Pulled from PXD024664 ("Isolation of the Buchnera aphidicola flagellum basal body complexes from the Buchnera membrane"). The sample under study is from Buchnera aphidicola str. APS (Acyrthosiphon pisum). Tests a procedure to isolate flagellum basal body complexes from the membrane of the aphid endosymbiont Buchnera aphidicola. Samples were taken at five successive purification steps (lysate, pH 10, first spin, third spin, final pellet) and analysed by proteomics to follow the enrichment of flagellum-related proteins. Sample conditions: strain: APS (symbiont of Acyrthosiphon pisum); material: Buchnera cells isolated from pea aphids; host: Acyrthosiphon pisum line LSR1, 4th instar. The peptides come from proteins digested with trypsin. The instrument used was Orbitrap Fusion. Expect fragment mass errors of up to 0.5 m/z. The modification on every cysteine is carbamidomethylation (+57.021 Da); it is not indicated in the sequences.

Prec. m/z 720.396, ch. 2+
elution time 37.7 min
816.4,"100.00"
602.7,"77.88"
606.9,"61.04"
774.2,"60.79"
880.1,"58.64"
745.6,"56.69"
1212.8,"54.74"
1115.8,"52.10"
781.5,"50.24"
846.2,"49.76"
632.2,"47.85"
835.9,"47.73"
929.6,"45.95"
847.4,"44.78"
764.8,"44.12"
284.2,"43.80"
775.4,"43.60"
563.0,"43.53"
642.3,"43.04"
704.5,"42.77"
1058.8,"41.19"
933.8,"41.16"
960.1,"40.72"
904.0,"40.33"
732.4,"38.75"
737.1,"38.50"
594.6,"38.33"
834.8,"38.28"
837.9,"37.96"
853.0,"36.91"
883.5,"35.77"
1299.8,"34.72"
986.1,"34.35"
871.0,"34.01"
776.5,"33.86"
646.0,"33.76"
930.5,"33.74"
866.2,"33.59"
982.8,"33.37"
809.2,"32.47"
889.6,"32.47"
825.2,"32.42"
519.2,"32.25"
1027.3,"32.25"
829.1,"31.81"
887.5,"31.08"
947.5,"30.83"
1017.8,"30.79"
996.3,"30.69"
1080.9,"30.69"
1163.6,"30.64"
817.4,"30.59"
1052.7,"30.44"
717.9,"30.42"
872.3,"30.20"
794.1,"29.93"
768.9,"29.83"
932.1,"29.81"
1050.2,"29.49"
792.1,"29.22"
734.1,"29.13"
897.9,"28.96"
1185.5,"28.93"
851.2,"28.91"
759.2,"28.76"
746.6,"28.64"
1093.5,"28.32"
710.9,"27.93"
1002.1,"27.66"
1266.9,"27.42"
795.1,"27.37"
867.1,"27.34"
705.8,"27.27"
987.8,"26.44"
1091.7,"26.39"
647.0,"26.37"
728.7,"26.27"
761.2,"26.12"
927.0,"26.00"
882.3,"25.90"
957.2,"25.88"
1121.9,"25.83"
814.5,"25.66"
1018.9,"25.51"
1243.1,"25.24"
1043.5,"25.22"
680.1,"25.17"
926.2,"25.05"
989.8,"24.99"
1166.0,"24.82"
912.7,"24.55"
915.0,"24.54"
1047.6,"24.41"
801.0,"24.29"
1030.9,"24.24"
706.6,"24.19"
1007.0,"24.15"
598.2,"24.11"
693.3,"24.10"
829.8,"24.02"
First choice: LNPGEIALLENTR (good)
Calculated monoisotopic mass: 1438.7780 Da | Backbone bonds with an ion: 7 of 12 | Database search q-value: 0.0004 | From protein: Phosphoglycerate kinase (pgk, P57525) | Position in protein: 102-114
Identified fragments:
y7+: 816.4
y11++: 606.9
y6+: 745.6
y11+: 1212.8
y10+: 1115.8
y8+: 929.6
y9+: 1058.8
y8+ M+1: 930.5
y4+: 519.2
y7+ M+1: 817.4
y6+ M+1: 746.6